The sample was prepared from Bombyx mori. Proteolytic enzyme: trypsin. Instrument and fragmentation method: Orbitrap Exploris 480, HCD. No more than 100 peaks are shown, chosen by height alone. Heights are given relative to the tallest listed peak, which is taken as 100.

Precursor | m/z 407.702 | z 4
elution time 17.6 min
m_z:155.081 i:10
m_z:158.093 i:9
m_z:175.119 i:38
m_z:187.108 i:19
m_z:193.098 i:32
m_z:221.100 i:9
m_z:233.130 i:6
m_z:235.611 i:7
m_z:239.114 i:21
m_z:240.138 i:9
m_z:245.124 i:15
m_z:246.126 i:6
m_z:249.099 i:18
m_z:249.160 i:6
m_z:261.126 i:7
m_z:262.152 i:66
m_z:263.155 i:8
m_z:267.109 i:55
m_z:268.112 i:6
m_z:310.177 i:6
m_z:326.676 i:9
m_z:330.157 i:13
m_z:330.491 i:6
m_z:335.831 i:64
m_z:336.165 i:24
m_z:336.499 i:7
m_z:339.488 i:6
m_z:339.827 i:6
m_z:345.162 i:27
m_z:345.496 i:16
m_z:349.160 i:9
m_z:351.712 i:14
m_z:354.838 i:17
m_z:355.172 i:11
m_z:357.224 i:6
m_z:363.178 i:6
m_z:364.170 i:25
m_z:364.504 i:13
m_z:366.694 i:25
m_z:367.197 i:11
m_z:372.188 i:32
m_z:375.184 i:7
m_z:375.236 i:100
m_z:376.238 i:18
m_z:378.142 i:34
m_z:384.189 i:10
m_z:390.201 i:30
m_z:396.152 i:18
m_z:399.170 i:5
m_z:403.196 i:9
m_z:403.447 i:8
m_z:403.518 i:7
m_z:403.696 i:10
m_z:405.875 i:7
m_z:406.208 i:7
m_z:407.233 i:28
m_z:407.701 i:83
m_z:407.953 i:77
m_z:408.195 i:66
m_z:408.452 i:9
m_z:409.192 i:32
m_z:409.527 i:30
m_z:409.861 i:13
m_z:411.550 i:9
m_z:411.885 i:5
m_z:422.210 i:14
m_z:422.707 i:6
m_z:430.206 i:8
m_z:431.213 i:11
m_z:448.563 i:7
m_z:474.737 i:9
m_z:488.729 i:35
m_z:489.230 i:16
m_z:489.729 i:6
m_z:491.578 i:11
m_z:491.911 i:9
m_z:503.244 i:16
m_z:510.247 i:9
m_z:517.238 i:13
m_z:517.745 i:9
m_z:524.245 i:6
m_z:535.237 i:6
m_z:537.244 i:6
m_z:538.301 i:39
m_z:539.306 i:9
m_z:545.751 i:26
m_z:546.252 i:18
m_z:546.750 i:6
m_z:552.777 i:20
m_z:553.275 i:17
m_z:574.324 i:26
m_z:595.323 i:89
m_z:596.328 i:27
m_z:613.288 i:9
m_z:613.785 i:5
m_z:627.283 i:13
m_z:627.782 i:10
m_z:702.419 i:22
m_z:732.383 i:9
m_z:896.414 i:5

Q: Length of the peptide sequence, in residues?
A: Peptide length = 13 residues.

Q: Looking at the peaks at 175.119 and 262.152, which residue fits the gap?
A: Peak-to-peak difference 87.033; matches serine (S), residue mass 87.032.

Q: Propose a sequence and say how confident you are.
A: HEEKKDEHGYISR (99%)

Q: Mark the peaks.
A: 375.236 y3, 595.323 y5, 407.701 precursor^4, 407.953 precursor^4 13C, 262.152 y2, 267.109 b2, 538.301 y4, 175.119 y1, 488.729 y8^2, 378.142 b3-H2O, 596.328 y5 13C, 345.162 b8^3, 545.751 b9^2, 364.170 b9^3, 366.694 y6^2, 239.114 a2, 552.777 y9^2, 376.238 y3 13C, 396.152 b3, 546.252 b9^2 13C, 249.099 b2-H2O, 553.275 y9^2 13C, 489.230 y8^2 13C, 345.496 b8^3 13C, 245.124 y2-NH3, 422.210 y7-H2O^2, 517.238 b8^2, 627.283 b10^2, 364.504 b9^3 13C, 431.213 y7^2, 367.197 y6^2 13C, 627.782 b10^2 13C, 403.696 precursor-NH3^4 13C, 384.189 b6^2, 539.306 y4 13C, 326.676 b5^2, 403.196 precursor-H2O^4, 158.093 y1-NH3, 732.383 y6, 411.550 y10^3, 403.447 precursor-NH3^4, 263.155 y2 13C, 375.184 b6-H2O^2, 489.729 y8^2 13C2, 268.112 b2 13C, 524.245 b4, 546.750 b9^2 13C2, 357.224 y3-H2O, 246.126 y2-NH3 13C, 422.707 y7-H2O^2 13C, 411.885 y10^3 13C, 896.414 b7

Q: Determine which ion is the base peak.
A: The m/z 375.236 peak is y3, meaning the last 3 residues (ISR), charge 1+.

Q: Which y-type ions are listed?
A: y1, y2, y3, y4, y5, y6, y7, y8, y9 and y10.